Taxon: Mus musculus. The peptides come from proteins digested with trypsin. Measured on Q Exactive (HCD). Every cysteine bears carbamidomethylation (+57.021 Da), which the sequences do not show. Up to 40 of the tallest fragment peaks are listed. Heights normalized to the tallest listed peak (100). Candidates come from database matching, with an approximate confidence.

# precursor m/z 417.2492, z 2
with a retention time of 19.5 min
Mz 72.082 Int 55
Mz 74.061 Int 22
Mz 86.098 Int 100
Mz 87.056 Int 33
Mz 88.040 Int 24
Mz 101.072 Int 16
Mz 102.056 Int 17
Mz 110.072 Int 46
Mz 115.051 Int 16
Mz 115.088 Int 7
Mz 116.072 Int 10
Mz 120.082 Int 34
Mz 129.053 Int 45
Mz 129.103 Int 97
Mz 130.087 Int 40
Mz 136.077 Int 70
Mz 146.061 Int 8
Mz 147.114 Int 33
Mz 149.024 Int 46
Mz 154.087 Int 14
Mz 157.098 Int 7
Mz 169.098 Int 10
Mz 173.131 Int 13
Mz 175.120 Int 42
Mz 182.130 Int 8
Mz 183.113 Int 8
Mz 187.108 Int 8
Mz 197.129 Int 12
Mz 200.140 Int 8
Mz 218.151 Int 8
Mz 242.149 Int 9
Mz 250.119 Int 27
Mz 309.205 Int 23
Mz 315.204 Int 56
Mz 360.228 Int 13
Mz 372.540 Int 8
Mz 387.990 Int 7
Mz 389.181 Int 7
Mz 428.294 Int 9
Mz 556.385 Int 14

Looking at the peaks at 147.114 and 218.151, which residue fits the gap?
For a gap of 71.037, the match is alanine (A), with residue mass 71.037.

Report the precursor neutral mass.
From (m/z − 1.00728) × 2 we get 832.484 Da.

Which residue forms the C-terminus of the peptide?
Lysine, written K.

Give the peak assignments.
147.11 [y1 +K], 218.15 [y2 +A], 315.20 [y3 +P], 428.29 [y4 +I], 556.39 [y5 +K], 360.23 [y6(2+) +Y], 129.10 [y1-H2O], 130.09 [y1-NH3], 200.14 [y2-H2O], 389.18 [b3-NH3], 87.06 [a1], 250.12 [a2], 86.10 [L/I immonium], 136.08 [Y immonium]

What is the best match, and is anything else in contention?
NYKIPAK (confident, 99%)

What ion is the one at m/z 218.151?
m/z 218.151 corresponds to y2, i.e. the last 2 residues (AK), charge 1+.

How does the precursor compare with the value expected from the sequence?
Taking 417.2476 as the calculated m/z, the error equals +3.8 ppm.